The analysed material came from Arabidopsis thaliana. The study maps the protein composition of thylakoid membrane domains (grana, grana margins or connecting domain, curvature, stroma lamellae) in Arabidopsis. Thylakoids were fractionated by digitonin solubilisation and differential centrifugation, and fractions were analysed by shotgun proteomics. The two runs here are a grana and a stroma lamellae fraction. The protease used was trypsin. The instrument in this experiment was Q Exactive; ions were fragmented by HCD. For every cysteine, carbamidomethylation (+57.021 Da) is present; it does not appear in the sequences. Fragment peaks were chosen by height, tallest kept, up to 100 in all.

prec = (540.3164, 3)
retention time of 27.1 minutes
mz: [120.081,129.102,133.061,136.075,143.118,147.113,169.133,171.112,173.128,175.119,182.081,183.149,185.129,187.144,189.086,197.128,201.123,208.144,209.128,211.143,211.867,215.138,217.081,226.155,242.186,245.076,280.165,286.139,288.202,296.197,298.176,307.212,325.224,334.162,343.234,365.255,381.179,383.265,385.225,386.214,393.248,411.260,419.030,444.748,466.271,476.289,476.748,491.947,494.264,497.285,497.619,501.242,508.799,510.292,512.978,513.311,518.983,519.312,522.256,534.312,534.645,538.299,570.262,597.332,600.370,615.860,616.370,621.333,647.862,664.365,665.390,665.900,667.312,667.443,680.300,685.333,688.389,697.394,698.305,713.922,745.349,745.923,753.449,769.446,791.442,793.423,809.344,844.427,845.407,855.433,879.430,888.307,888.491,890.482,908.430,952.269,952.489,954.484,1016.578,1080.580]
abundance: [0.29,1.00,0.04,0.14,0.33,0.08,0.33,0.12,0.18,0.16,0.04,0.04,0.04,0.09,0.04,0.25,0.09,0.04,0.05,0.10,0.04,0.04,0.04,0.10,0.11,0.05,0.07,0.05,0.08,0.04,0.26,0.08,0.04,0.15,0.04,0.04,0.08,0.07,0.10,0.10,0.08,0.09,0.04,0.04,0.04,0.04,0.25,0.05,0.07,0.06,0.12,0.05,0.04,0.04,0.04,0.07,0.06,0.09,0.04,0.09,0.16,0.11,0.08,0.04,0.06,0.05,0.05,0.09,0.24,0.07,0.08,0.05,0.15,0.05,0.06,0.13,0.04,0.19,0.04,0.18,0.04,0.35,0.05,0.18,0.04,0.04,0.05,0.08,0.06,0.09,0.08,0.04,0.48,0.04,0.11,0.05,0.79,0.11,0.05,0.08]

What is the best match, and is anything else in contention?
KPVTLKPGIM[Oxidation]SYLR (prob. 99%)

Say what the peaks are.
136.075 immonium Y | 175.119 y1 | 208.144 b2-H2O | 209.128 b2-NH3 | 226.155 b2 | 280.165 internal PVT-H2O | 288.202 y2 | 298.176 internal PVT | 307.212 b3-H2O | 325.224 b3 | 334.162 y5-H2O++ | 343.234 internal TLK | 411.260 b8++ | 444.748 y8-CH4SO++ | 476.748 y8++ | 497.619 y13+++ | 518.983 prec-CH4SO+++ | 534.312 prec-H2O+++ | 534.645 prec-NH3+++ | 538.299 y4 | 597.332 y10++ | 615.860 y11-CH4SO++ | 621.333 y5-CH4SO | 647.862 y11++ | 667.312 y5-H2O | 667.443 b6 | 685.333 y5 | 688.389 y12-H2O++ | 697.394 y12++ | 713.922 y13-CH4SO++ | 745.923 y13++ | 791.442 y7-CH4SO | 855.433 y7 | 888.491 y8-CH4SO | 952.489 y8 | 1080.580 y9